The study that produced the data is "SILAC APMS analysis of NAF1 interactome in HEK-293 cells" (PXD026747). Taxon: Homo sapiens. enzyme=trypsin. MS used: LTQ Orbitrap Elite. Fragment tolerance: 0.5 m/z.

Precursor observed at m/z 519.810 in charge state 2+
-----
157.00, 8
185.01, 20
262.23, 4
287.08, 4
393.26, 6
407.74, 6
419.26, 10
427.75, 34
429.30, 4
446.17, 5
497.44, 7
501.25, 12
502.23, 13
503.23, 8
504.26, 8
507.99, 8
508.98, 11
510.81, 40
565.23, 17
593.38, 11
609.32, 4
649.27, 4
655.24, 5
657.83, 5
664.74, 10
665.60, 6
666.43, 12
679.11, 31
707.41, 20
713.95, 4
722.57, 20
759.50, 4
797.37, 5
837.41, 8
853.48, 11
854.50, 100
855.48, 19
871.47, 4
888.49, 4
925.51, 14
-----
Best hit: LAFNSLLEK[+4.0251]
Match confidence: 99%
Mods: a SILAC label on K9 | Molecular formula: C48H75[2H]4N11O14 | Calculated mass: 1037.6059 Da | Explained intensity: 58% | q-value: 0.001 | Protein: Pre-mRNA-processing factor 40 homolog A (PRPF40A, O75400) | Residues the ladder does not order: S5-L6
Peak assignments:
| m/z | ion |
|---|---|
| 157.00 | a2 |
| 185.01 | b2 |
| 262.23 | y2-H2O |
| 393.26 | y3 |
| 427.75 | y7++ |
| 429.30 | b4-NH3 |
| 446.17 | b4 |
| 510.81 | prec-H2O++ |
| 593.38 | y5 |
| 707.41 | y6 |
| 759.50 | b7 |
| 837.41 | y7-NH3 |
| 854.50 | y7 |
| 855.48 | y7 13C |
| 871.47 | b8-NH3 |
| 888.49 | b8 |
| 925.51 | y8 |